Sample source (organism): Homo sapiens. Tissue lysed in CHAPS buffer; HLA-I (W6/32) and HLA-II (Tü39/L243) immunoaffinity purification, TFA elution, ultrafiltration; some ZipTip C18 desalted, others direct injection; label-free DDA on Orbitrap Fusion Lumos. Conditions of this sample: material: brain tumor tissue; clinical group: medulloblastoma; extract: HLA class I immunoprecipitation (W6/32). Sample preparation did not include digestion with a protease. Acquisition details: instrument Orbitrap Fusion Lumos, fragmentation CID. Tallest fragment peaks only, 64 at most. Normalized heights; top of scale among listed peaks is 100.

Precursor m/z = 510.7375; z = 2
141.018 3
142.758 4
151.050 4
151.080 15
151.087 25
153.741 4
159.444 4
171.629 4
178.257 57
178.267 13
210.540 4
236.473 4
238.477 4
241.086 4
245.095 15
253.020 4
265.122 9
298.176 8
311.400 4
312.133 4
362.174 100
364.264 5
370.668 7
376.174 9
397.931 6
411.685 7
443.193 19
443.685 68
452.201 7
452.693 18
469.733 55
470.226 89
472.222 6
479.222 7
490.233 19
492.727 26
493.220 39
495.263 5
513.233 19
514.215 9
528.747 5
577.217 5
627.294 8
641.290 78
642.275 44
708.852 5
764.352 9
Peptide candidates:
1) QQHHQPM(ox)V, probability 99%
PTMs: oxidation on M7
Theoretical neutral mass: 1019.4607 Da
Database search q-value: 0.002
Protein match: Protein unc-13 homolog D (UNC13D, Q70J99)
Measured neutral mass: 1019.460 Da
Order taken from the database: none
Peaks accounted for:
245.095: internal PM(ox)
265.122: y2
298.176: y3-CH4SO
362.174: y3
376.174: b3-H2O
443.193: b7-H2O²⁺
443.685: b7-NH3²⁺
452.201: b7²⁺
472.222: y4-H2O
490.233: y4
513.233: b4-H2O
514.215: b4-NH3
627.294: y5
641.290: b5-H2O
642.275: b5-NH3
764.352: y6